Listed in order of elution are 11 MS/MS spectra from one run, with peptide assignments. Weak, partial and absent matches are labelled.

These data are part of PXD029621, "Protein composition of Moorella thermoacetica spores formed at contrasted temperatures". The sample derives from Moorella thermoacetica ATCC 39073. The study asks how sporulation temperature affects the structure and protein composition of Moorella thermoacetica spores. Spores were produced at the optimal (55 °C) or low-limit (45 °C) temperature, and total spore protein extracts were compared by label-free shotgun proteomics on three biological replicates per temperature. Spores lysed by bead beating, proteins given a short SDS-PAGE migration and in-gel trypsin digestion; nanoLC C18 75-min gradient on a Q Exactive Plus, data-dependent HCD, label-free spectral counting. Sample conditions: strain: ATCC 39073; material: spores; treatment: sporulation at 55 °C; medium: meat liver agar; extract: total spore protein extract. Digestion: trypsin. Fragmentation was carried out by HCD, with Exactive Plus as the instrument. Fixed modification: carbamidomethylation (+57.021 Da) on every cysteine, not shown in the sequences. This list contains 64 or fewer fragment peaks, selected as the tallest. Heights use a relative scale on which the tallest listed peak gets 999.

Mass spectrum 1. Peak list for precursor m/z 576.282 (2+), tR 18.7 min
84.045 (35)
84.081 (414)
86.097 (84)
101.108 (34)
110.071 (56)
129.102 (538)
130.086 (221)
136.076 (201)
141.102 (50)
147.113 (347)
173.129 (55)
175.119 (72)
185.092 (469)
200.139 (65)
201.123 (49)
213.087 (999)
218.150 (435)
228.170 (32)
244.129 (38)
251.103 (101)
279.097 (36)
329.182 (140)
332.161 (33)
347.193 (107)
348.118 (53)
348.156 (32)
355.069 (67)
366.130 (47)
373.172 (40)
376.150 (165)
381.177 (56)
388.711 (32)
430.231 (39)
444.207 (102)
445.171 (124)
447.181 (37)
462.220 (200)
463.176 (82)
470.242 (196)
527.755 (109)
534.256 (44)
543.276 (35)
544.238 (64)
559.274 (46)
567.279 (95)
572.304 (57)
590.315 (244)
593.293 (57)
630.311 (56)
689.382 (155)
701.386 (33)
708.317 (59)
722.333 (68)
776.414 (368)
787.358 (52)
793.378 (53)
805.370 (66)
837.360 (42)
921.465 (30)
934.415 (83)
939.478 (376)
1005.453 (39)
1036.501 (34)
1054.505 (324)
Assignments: none
Best hit: unknown

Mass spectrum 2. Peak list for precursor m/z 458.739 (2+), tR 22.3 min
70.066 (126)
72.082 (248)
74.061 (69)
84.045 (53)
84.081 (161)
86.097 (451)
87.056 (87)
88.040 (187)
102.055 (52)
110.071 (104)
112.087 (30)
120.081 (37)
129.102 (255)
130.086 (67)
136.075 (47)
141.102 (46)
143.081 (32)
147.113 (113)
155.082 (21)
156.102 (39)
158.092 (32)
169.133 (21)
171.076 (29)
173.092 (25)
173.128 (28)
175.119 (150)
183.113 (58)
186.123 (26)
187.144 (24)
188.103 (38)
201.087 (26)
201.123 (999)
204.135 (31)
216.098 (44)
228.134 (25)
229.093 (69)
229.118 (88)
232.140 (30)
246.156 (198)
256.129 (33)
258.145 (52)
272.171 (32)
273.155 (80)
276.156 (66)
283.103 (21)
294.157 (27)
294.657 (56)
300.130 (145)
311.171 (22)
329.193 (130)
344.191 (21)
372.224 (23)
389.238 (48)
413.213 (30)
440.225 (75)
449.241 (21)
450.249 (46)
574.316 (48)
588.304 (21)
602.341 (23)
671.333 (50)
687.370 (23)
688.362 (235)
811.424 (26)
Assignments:
147.113: y1
276.156: y2
389.238: y3
574.316: y5
688.362: y6
229.118: b2
129.102: y1-H2O
130.086: y1-NH3
258.145: y2-H2O
671.333: y6-NH3
88.040: a1
201.123: a2
228.134: int(IN)
229.093: int(NN)
300.130: int(NNA)
413.213: int(INNA)
84.045: immonium E-H2O
84.081: immonium K-NH3
86.097: immonium L/I
87.056: immonium N
102.055: immonium E
Best hit: DINNAIEK [0.85]
Residues the ladder does not order: D1-I2, N4-A5

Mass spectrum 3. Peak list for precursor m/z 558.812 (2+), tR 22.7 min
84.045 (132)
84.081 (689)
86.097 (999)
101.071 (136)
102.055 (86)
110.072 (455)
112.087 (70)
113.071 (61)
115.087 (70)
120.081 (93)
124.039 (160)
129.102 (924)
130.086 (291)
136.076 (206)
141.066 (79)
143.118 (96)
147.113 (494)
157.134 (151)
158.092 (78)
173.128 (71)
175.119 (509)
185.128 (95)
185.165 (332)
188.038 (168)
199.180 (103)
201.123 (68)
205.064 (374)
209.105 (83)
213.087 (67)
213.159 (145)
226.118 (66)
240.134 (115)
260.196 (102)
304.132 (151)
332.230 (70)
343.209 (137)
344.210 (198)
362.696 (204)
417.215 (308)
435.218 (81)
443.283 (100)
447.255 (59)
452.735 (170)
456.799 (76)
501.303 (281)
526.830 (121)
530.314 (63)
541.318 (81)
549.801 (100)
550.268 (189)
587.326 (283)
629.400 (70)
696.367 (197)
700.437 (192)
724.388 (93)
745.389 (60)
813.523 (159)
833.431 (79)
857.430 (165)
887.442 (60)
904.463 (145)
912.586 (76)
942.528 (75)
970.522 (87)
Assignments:
175.119: y1
417.215: y4
530.314: y5
833.431: y8
185.128: b2
587.326: b6
158.092: y1-NH3
157.134: a2
549.801: precursor-H2O++
304.132: int(MAT)
86.097: immonium L/I
112.087: immonium R-NH3
Best hit: ALVMATLNGAR [0.40]

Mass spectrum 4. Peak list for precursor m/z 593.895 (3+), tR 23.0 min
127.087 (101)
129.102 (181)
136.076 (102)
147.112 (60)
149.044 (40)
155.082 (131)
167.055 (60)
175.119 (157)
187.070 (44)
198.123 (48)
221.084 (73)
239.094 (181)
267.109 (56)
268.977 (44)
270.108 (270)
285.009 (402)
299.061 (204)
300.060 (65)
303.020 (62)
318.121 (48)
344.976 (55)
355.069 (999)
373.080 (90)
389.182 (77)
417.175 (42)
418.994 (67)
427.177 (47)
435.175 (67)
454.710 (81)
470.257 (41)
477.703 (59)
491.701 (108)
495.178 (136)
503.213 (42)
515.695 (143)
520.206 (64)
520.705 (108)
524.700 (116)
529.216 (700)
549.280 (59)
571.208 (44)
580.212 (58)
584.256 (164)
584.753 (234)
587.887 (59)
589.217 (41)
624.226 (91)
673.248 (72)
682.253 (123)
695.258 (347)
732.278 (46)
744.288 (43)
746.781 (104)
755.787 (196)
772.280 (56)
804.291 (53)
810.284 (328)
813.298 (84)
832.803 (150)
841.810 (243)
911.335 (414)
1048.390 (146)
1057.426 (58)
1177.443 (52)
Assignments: none
Best hit: no reliable match

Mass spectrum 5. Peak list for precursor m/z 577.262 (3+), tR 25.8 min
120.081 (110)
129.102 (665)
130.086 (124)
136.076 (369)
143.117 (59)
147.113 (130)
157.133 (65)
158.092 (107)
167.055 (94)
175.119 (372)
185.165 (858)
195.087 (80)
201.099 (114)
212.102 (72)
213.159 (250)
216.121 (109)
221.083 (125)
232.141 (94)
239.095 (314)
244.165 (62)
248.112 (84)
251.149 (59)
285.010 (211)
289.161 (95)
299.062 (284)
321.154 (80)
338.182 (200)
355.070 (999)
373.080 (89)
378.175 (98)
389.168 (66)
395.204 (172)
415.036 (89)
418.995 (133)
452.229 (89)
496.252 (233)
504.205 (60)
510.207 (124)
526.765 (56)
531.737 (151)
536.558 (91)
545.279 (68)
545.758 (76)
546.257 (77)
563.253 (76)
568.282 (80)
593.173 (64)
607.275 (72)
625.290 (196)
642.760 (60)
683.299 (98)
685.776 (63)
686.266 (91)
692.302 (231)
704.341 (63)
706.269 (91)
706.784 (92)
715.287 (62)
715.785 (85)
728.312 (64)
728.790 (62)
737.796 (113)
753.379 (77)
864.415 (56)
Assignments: none
Best hit: not identified

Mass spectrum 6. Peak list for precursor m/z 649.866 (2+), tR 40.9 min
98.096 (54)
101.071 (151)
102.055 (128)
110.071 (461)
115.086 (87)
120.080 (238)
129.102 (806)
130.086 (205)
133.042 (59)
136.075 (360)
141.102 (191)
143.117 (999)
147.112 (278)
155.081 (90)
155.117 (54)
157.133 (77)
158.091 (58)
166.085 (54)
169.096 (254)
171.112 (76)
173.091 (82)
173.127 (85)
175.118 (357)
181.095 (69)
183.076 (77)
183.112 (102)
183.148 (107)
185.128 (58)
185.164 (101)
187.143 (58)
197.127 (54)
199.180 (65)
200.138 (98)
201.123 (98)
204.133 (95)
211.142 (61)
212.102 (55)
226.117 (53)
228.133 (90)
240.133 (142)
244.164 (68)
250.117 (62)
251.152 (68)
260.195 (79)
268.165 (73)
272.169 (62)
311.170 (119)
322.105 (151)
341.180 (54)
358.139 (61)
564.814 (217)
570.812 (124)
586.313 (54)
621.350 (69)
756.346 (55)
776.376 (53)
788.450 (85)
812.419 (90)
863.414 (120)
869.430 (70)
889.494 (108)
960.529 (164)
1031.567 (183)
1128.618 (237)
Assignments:
175.118: y1
960.529: y8
1031.567: y9
1128.618: y10
564.814: y10++
171.112: b2
268.165: b3
158.091: y1-NH3
143.117: a2
240.133: int(APA)
101.071: immonium Q
Best hit: VAPAQQMTLLAR [0.65]

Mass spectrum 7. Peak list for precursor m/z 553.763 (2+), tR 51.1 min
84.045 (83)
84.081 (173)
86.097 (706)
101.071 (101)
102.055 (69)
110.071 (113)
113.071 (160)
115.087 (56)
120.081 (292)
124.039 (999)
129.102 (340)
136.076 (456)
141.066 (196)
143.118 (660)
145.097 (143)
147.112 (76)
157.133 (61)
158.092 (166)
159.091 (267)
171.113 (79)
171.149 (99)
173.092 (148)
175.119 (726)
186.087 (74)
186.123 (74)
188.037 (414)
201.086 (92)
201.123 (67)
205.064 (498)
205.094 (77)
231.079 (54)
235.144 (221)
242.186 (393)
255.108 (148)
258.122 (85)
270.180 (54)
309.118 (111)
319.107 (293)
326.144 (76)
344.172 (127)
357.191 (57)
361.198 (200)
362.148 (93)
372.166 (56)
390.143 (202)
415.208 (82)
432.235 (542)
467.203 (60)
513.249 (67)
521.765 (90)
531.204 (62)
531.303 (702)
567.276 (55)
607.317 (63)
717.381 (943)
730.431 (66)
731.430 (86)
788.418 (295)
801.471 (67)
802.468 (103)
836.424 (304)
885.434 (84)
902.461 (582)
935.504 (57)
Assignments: none
Best hit: no reliable match

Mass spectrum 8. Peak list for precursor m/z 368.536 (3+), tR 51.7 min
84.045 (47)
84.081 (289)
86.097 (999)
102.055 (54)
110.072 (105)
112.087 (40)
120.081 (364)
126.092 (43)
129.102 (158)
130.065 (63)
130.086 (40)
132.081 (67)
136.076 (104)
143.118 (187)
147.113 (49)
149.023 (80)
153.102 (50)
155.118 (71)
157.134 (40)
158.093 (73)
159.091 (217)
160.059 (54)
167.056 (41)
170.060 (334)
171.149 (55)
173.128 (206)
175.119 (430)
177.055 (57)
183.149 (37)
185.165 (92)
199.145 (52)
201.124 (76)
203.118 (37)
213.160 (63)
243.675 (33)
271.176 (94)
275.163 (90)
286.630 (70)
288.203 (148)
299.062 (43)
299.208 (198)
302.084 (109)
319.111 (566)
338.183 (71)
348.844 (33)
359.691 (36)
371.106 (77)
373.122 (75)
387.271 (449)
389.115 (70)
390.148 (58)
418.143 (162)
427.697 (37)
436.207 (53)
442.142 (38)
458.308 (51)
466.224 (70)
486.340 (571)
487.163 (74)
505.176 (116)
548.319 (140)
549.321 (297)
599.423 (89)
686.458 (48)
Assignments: none
Best hit: not identified

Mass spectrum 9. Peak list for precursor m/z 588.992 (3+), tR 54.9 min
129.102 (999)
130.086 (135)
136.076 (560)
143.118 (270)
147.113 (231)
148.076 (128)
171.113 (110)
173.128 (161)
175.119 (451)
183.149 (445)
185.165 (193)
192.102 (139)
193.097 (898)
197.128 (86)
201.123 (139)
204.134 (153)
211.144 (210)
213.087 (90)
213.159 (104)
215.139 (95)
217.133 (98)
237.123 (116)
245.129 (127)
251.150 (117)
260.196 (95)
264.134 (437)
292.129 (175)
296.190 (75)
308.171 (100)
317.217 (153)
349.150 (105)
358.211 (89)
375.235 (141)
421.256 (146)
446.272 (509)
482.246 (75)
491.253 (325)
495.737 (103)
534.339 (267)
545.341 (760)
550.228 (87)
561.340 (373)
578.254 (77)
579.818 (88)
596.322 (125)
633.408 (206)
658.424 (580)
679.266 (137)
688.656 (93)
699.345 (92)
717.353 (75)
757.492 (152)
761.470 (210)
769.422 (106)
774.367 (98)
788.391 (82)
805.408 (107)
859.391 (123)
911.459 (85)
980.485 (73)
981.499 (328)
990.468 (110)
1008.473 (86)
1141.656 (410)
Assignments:
147.113: y1
545.341: y4
658.424: y5
129.102: y1-H2O
130.086: y1-NH3
Best hit: ADIDPVDQPRLLERK [0.55]

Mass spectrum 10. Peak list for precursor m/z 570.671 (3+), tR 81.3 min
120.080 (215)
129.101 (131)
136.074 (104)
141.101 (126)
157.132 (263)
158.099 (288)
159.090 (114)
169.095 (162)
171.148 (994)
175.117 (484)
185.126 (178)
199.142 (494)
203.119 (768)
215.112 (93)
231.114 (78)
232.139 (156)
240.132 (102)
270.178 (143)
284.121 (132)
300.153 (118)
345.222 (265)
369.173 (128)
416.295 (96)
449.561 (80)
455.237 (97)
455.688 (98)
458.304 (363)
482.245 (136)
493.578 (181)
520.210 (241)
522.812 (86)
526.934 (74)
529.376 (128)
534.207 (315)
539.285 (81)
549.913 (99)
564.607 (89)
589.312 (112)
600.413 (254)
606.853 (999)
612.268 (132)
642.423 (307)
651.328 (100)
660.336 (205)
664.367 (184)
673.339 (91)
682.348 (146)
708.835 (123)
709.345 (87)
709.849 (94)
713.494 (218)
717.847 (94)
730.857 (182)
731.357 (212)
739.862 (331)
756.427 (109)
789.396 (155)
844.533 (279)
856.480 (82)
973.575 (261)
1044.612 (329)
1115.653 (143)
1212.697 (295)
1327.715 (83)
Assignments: none
Best hit: none found

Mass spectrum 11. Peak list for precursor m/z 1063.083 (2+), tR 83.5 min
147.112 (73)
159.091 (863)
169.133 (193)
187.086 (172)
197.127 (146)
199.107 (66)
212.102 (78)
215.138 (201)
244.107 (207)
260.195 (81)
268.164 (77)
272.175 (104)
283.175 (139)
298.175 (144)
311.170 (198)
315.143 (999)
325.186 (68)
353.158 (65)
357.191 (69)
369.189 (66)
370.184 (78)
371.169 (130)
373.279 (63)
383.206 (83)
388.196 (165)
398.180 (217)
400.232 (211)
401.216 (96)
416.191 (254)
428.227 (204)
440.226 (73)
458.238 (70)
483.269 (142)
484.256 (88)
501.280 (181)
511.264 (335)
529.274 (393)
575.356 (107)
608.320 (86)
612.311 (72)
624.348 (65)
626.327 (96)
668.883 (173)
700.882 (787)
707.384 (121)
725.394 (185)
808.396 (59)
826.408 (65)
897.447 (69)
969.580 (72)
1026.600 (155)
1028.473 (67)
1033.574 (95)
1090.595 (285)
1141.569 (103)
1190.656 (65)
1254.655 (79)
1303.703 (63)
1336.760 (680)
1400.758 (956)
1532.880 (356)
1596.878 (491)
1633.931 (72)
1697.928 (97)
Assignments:
147.112: y1
260.195: y2
373.279: y3
575.356: y5
1033.574: y9
1090.595: y10
1303.703: y13
1400.758: y14
700.882: y14++
1596.878: y16
1697.928: y17
315.143: b3
428.227: b4
529.274: b5
626.327: b6
725.394: b7
969.580: y9-CH4SO
1026.600: y10-CH4SO
1336.760: y14-CH4SO
668.883: y14-CH4SO++
1532.880: y16-CH4SO
1633.931: y17-CH4SO
511.264: b5-H2O
608.320: b6-H2O
707.384: b7-H2O
400.232: a4
501.280: a5
169.133: int(PV-CO)
197.127: int(PV)
199.107: int(TP)
212.102: int(PGG)
215.138: int(IT)
244.107: int(GW)
298.175: int(TPV)
311.170: int(VPGG)
357.191: int(GWI)
383.206: int(WIT-H2O)
401.216: int(WIT)
458.238: int(GWIT)
159.091: immonium W
Best hit: AGWITPVPGGVGPM(+15.99)TIAMLLK [0.95]
Organism: Moorella thermoacetica; Residues the ladder does not order: A1-W3, G9-V11, P13-I16, A17-M18